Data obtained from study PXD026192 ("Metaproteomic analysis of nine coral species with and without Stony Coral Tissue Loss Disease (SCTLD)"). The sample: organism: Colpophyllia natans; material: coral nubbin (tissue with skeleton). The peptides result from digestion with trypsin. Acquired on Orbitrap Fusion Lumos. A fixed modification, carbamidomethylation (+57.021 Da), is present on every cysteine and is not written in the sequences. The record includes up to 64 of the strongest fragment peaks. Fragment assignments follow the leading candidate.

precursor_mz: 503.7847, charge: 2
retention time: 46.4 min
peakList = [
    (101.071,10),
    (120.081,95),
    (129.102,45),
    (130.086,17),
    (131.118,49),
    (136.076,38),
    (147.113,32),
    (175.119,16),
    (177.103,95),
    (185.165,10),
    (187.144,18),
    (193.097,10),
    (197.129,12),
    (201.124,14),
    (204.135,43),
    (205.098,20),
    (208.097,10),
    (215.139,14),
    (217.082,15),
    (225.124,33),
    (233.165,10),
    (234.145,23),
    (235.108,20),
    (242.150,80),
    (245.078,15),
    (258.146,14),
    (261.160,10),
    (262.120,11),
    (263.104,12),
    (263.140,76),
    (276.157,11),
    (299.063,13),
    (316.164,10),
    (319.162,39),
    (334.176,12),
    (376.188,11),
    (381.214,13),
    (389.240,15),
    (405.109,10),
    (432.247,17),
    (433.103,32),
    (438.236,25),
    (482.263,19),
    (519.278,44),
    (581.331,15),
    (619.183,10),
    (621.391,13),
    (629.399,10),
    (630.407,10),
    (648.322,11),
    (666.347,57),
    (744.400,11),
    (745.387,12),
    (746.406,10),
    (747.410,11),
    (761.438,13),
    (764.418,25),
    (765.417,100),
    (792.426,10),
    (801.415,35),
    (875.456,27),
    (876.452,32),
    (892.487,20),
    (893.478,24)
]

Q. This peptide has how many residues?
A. The peptide has 9 residues.

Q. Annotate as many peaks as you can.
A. 101.071 is imm. Q, 120.081 is imm. F, 129.102 is y1-H2O, 130.086 is y1-NH3, 147.113 is y1, 201.124 is int. SL, 204.135 is y2, 225.124 is b2-NH3, 235.108 is int. FS, 242.150 is b2, 316.164 is int. VFS-H2O, 319.162 is y3, 334.176 is int. VFS, 432.247 is y4, 438.236 is y8-H2O++, 519.278 is y5, 666.347 is y6, 747.410 is y7-H2O, 765.417 is y7, 875.456 is y8-H2O, 876.452 is y8-NH3, 893.478 is y8

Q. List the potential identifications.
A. LQVFSLDGK
Estimated confidence: 99%
Next best: none